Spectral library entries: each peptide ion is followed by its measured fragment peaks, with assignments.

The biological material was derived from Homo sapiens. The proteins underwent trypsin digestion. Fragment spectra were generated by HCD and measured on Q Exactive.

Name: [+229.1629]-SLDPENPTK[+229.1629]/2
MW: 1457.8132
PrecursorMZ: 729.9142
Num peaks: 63
173.150 49
176.159 11
186.153 16
188.159 41
230.170 433 whole tag
247.196 36
248.180 20
287.191 14
289.208 69 a1
317.202 210 b1
327.685 13
341.145 37 int PEN
345.194 11
369.222 10
376.275 161 y1
402.291 40 a2
419.260 12
430.287 103 b2
447.313 16
466.298 10
473.328 57
477.322 45 y2
529.121 10
544.310 40
545.313 999 b3
556.364 18 y3-H2O
556.723 10
573.371 11
574.376 344 y3
577.381 11
671.393 16 y4-NH3
677.441 12
688.419 141 y4
707.898 35
720.909 18 parent-H2O++
724.377 11
743.415 15 a5
747.454 10
757.391 29
759.402 11
760.389 12
765.245 11
771.408 54 b5
817.458 35 y5
828.429 15
857.459 34 a6
885.450 115 b6
896.507 16 y6-H2O
897.488 14 y6-NH3
913.508 16
914.514 523 y6
963.485 11
1029.541 35 y7
1142.631 11 y8
1183.510 11
1229.658 35
1283.671 15
1286.681 13
1300.690 50
1301.686 73
1303.705 73
1412.193 12
1476.831 11
Conf.: 99%

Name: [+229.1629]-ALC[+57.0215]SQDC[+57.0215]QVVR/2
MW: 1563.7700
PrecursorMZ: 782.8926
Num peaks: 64
133.043 54 imm. C(cam)
158.093 32 y1-NH3
175.119 535 y1
176.160 45
178.064 48
186.153 31
188.160 56
198.087 25
230.170 879 whole tag
248.181 28
257.161 113 y2-NH3
273.212 379 a1
274.187 46 y2
276.065 24 int DC[+57.0215]
285.675 26
289.097 108 int C[+57.0215]Q
301.208 655 b1
330.622 27
331.125 49 int SQD
356.228 35 y3-NH3
373.256 35 y3
383.141 25
386.297 125 a2
388.166 82 int C[+57.0215]QV
389.700 28
404.123 41 int QDC[+57.0215]
414.292 341 b2
436.639 24
452.722 82 y7++
461.237 44
468.751 26
483.314 32
491.155 38 int C[+57.0215]SQD
501.314 31 y4
546.328 44 a3
552.408 26
570.337 30
574.322 342 b3
617.350 30
619.801 28
661.346 996
737.390 91
773.885 32 parent-H2O++
776.373 94 y6
789.411 188 b5
904.439 717 b6
973.460 41 y8-H2O
991.462 149 y8
1030.773 29
1036.480 40 a7
1064.469 147 b7
1081.486 43
1151.494 317 y9
1164.526 35
1165.538 37
1192.534 227 b8
1264.576 299 y10
1291.602 87 b9
1335.611 229
1389.632 102
1390.642 129
1406.651 598
1407.652 999
1410.661 156
Conf.: 99%

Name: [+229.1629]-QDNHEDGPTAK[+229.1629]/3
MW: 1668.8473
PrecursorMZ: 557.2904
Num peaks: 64
136.076 31
173.092 42 int TA
173.150 33
175.119 55
175.156 25
181.097 29
188.160 32
230.170 575 whole tag
235.082 29
239.114 30
247.177 26
248.181 584
252.109 53 int NH
284.175 26
311.120 25
330.234 53 a1
337.203 32
340.171 514
348.684 466
353.677 40 b4-H2O++
354.169 164 b4-NH3++
358.229 173 b1
362.682 325 b4++
376.276 523 y1
380.965 28
398.652 27
411.040 28
413.205 36
427.203 122 b5++
433.296 56
442.223 27
447.312 498 y2
452.784 42
473.256 784 b2
475.712 40 b6-H2O++
476.203 111 b6-NH3++
480.270 27
484.717 380 b6++
490.282 34
504.718 46 b7-NH3++
513.228 130 b7++
522.738 51
529.270 48
548.360 350 y3
559.303 138 a3
587.253 40
587.299 999 b3
632.306 30
642.853 28
645.413 313 y4
696.361 39 a4
701.426 49
702.435 497 y5
714.738 29
724.358 113 b4
773.839 38
817.461 263 y6
853.402 32 b5
868.332 40
904.347 34
928.496 45 y7-H2O
958.375 42
959.379 99
1136.005 36
Conf.: 99%

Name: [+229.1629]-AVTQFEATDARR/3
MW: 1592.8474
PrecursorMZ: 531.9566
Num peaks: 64
120.081 558 imm. F
175.107 128
175.119 703 y1
201.632 541 y3++
230.113 82
230.170 787 whole tag
242.160 126
246.144 97
246.156 194
248.180 311
273.212 106 a1
280.220 97
294.218 136
301.207 372 b1
306.188 136
336.761 200
342.225 99
345.188 189 y6++
350.759 479
372.281 103 a2
376.275 437
385.230 185 y3-NH3
386.296 426
399.800 90
400.274 274 b2
400.296 772
402.257 172 y3
421.815 206
435.812 725
457.298 130
457.333 155
471.330 325
473.329 126 a3
478.789 439
480.336 228
483.313 293 b3-H2O
489.359 227
490.318 79
501.322 449 b3
517.284 79 y4
518.349 189
522.862 999
573.309 87
587.428 121
601.305 119 y5-NH3
601.384 135 a4
611.373 90 b4-H2O
629.335 79
629.381 633 b4
642.453 84
671.359 94 y6-H2O
672.343 183 y6-NH3
713.494 59
718.871 78
719.373 170
776.448 172 b5
799.582 94
801.389 111 y7-NH3
870.615 135
887.593 95
905.497 92 b6
905.600 130
948.459 90 y8-NH3
1192.600 74 b9
Conf.: 99%

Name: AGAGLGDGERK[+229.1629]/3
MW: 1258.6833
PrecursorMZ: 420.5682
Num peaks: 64
136.076 449
141.066 27
143.118 130 int GL-CO
149.023 126
155.082 134
158.092 77
170.121 84
171.113 57 int GL
175.119 145
176.160 33
181.097 22
184.118 25
186.087 91 int GAG
186.153 22
187.071 24 int GE
188.159 53
197.128 61
200.103 59 b3
230.170 657 whole tag
248.181 368
257.124 33 b4
266.692 125 y2++
271.177 28
339.234 70
342.205 65
351.211 59 y4-NH3++
359.724 999 y4++
361.182 73
367.229 190
376.276 313 y1
398.730 26
402.255 34
409.227 23
417.237 30 y5++
437.736 25
445.748 499 y6++
473.325 21
490.319 76
502.290 243 y7++
515.350 91 y2-NH3
522.289 23 y8-NH3++
530.297 31
530.801 785 y8++
533.231 35
561.314 24
562.316 30
564.323 58
565.320 34
566.320 193 y9++
567.289 29
586.326 61
594.829 321 y10++
701.416 67 y4-NH3
703.334 56
728.325 21 b9
736.371 24
791.654 21
831.393 27
873.461 85 y6-NH3
903.466 71
905.479 79
906.475 85
1031.527 69
1033.533 90
Conf.: 99%